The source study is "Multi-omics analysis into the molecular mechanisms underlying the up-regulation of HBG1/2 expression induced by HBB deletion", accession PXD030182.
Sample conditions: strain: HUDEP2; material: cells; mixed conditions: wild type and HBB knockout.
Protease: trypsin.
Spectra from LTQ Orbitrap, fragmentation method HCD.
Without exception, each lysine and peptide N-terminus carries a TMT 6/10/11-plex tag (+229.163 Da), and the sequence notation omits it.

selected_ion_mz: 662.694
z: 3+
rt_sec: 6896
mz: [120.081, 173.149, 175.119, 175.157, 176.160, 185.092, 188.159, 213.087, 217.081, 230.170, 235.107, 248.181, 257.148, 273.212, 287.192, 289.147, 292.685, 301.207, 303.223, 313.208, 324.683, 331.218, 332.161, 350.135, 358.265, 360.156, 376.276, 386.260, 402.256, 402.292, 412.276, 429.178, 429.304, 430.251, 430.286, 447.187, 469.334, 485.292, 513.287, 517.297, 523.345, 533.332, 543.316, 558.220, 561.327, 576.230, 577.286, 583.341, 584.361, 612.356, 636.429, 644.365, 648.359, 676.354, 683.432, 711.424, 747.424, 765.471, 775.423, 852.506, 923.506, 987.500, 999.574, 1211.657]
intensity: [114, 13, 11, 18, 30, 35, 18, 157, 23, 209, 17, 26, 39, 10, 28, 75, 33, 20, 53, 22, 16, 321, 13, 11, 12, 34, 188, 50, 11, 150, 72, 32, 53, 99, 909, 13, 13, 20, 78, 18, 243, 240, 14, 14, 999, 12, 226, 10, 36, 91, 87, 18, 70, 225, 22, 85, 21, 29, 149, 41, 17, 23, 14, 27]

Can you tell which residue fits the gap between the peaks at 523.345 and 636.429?
The gap equals 113.084 and corresponds to leucine or isoleucine (L/I), which has a residue mass of 113.084.

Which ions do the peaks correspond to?
m/z 376.276: y(1) +K
m/z 523.345: y(2) +F
m/z 636.429: y(3) +L
m/z 765.471: y(4) +E
m/z 852.506: y(5) +S
m/z 999.574: y(6) +F
m/z 1211.657: y(8) +PD
m/z 301.207: b(1) +A
m/z 430.251: b(2) +E
m/z 577.286: b(3) +M(+15.99)
m/z 676.354: b(4) +V
m/z 775.423: b(5) +V
m/z 987.500: b(7) +PD
m/z 358.265: y(1)-H2O
m/z 513.287: b(3)-CH4SO
m/z 612.356: b(4)-CH4SO
m/z 711.424: b(5)-CH4SO
m/z 923.506: b(7)-CH4SO
m/z 273.212: a(1)
m/z 402.256: a(2)
m/z 648.359: a(4)
m/z 747.424: a(5)
m/z 350.135: int DFS
m/z 360.156: int PDF
m/z 447.187: int PDFS
m/z 576.230: int PDFSE
m/z 120.081: imm. F
m/z 230.170: whole tag

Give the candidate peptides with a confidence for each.
AEM(+15.99)VVPDFSELFK
Match probability: 99%
Also possible: nothing close

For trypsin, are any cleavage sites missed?
The peptide contains none.

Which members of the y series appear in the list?
y1, y2, y3, y4, y5, y6 and y8.

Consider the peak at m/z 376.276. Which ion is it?
m/z 376.276 is labelled y(1), which refers to the last residue (K), charge 1+.